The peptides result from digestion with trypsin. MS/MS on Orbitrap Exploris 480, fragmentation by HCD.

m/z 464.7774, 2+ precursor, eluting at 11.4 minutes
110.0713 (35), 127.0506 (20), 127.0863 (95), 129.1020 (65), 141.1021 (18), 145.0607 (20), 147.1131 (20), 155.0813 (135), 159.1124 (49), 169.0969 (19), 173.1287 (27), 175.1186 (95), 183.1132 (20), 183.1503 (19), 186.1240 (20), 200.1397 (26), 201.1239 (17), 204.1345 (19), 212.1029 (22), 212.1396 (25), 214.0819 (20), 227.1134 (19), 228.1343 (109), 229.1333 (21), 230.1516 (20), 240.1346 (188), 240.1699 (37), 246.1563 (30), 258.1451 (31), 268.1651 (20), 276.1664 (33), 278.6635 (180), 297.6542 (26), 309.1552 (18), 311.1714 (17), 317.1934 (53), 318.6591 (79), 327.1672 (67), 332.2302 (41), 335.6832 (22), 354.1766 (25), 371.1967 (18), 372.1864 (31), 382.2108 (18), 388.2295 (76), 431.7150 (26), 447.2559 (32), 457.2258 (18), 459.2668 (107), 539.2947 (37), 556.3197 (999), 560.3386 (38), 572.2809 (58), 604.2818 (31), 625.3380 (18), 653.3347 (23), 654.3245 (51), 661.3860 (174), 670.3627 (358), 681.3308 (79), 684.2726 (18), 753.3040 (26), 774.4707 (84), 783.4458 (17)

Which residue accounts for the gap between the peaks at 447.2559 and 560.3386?
Observed difference: 113.0827. Matching residue: leucine or isoleucine (L/I). Residue mass: 113.0841.

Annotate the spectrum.
147.1131 [y1 +K]; 332.2302 [y3 +GK]; 447.2559 [y4 +D]; 560.3386 [y5 +L]; 661.3860 [y6 +T]; 774.4707 [y7 +I]; 155.0813 [b2 +GP]; 268.1651 [b3 +I]; 129.1020 [y1-H2O]; 127.0863 [a2]; 240.1699 [a3]

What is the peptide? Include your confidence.
GPITLDGKK (confident, 98%)
Further peaks fit a co-eluting peptide: GSINPAAAAR, 2+, precursor 464.25. Ions: 145.0607 [b2]; 175.1186 [y1]; 246.1563 [y2]; 258.1451 [b3]; 317.1934 [y3]; 372.1864 [b4]; 388.2295 [y4]; 459.2668 [y5]; 556.3197 [y6]; 670.3627 [y7]; 783.4458 [y8]